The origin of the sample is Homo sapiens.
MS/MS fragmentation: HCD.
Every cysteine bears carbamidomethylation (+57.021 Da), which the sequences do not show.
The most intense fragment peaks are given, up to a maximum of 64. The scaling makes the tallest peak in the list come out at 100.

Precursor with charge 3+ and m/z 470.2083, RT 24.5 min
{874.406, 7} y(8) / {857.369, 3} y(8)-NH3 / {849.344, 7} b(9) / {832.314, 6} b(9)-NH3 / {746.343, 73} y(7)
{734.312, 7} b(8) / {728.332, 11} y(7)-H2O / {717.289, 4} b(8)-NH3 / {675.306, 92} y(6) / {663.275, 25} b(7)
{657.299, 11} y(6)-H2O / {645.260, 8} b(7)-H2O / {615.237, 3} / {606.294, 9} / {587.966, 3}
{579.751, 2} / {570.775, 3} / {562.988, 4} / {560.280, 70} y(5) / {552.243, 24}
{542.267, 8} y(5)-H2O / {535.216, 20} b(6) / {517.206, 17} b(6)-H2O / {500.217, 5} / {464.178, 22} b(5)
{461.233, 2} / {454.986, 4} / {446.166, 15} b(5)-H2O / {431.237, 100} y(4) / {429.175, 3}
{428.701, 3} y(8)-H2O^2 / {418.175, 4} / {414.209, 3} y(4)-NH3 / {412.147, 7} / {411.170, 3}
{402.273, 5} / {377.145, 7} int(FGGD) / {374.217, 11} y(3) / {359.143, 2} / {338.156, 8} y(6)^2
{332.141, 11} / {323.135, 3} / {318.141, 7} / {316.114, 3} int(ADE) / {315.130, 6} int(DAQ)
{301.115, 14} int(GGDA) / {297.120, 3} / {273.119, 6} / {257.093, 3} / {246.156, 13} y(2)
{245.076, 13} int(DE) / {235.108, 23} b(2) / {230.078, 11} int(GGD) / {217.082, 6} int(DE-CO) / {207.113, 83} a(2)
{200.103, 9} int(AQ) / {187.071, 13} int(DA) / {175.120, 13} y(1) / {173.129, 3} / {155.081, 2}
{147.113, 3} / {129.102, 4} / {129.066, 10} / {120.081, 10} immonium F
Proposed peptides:
* SFGGDAQADEGQAR (99%)
Modified residues: none
Elemental formula: C56H85N19O24
Explained intensity: 85%
Residues the ladder does not order: S1-F2, G3-D5